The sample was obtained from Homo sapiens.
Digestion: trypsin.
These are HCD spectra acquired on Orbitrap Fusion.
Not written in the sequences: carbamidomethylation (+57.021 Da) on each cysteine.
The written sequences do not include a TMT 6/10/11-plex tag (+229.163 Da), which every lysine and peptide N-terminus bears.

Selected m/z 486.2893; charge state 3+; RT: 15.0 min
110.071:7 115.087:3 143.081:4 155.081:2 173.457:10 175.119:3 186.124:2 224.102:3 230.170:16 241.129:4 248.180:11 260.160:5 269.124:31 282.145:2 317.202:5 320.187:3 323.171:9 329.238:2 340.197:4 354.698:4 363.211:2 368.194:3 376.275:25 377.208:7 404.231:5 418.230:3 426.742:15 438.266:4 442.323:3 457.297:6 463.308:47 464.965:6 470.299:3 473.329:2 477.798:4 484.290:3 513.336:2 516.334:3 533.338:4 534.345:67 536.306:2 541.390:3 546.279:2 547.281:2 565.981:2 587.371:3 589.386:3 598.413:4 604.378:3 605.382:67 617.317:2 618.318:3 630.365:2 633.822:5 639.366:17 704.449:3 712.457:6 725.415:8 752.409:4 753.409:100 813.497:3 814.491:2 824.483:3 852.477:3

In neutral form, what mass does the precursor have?
Applying (m/z − 1.00728) × 3 yields 1455.846 Da.

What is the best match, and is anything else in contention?
SPAPGNVAASK 99%

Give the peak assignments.
115.087 (AA-CO internal); 143.081 (AA internal); 155.081 (PG internal); 230.170 (intact tag); 269.124 (PGN internal); 317.202 (b1); 323.171 (PAPG internal); 368.194 (PGNV internal); 376.275 (y1); 457.297 (a3); 463.308 (y2); 516.334 (y3-H2O); 534.345 (y3); 587.371 (y4-H2O); 605.382 (y4); 639.366 (b5); 704.449 (y5); 725.415 (a6); 753.409 (b6); 824.483 (a7); 852.477 (b7)

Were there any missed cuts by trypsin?
Zero.